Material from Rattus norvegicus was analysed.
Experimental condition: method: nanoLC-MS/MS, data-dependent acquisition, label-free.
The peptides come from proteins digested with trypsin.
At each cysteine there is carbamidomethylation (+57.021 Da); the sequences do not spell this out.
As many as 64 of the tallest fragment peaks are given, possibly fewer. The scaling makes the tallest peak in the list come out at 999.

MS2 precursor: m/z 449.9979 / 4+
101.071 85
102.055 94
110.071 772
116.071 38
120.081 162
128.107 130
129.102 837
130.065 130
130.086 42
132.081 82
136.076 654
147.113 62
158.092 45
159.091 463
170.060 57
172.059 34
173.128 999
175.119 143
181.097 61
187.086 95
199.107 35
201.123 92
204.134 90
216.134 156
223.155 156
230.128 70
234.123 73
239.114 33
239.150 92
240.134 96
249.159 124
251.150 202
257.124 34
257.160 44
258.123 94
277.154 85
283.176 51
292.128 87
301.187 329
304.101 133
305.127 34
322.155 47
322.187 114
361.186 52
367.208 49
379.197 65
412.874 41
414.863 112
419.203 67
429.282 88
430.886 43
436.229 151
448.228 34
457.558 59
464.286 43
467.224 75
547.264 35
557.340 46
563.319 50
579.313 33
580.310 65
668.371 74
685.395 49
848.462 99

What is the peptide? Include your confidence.
SISKYLAWYQQKPGK
ID confidence: 0.99
Alternative assignments: n/a

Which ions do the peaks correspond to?
| m/z | ion |
|---|---|
| 147.113 | y1 |
| 204.134 | y2 |
| 301.187 | y3 |
| 429.282 | y4 |
| 557.340 | y5 |
| 685.395 | y6 |
| 848.462 | y7 |
| 201.123 | b2 |
| 579.313 | b5 |
| 129.102 | y1-H2O |
| 130.086 | y1-NH3 |
| 283.176 | y3-H2O |
| 668.371 | y6-NH3 |
| 173.128 | a2 |
| 361.186 | internal SKY-H2O |
| 379.197 | internal SKY |
| 101.071 | immonium Q |
| 136.076 | immonium Y |
| 159.091 | immonium W |